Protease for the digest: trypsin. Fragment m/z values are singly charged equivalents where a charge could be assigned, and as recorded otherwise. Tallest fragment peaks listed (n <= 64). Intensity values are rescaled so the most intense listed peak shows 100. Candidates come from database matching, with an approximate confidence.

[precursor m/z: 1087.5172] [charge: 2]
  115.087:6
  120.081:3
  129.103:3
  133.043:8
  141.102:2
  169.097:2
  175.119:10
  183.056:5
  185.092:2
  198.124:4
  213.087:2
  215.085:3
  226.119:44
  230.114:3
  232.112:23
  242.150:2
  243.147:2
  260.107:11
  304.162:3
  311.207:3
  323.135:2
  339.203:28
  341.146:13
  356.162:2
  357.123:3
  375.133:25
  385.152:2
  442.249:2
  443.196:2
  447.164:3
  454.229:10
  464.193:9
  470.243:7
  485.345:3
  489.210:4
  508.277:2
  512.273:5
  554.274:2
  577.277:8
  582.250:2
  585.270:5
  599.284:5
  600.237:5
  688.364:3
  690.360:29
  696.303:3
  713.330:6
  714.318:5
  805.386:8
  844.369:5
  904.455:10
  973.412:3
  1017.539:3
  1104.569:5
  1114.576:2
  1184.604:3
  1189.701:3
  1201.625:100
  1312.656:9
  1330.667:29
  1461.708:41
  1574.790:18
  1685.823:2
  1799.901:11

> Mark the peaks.
175.119,y1 +R
304.162,y2 +E
464.193,y3 +C(cam)
577.277,y4 +I
690.360,y5 +I
805.386,y6 +D
904.455,y7 +V
1017.539,y8 +I
1104.569,y9 +S
1201.625,y10 +P
1330.667,y11 +E
1461.708,y12 +M
1574.790,y13 +L
1799.901,y15 +PQ
260.107,b2 +C(cam)V
375.133,b3 +D
713.330,b6 +PQL
844.369,b7 +M
973.412,b8 +E
447.164,y3-NH3
1184.604,y10-NH3
1312.656,y11-H2O
1685.823,y14-NH3
357.123,b3-H2O
696.303,b6-NH3
133.043,a1
232.112,a2
185.092,PS internal
198.124,PQ-CO internal
213.087,DP internal
226.119,PQ internal
242.150,QL internal
339.203,PQL internal
341.146,DPQ internal
454.229,DPQL internal
470.243,PQLM internal
512.273,PSIVD internal
599.284,PQLME internal

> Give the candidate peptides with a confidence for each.
C(cam)VDPQLMEPSIVDIIC(cam)ER, secure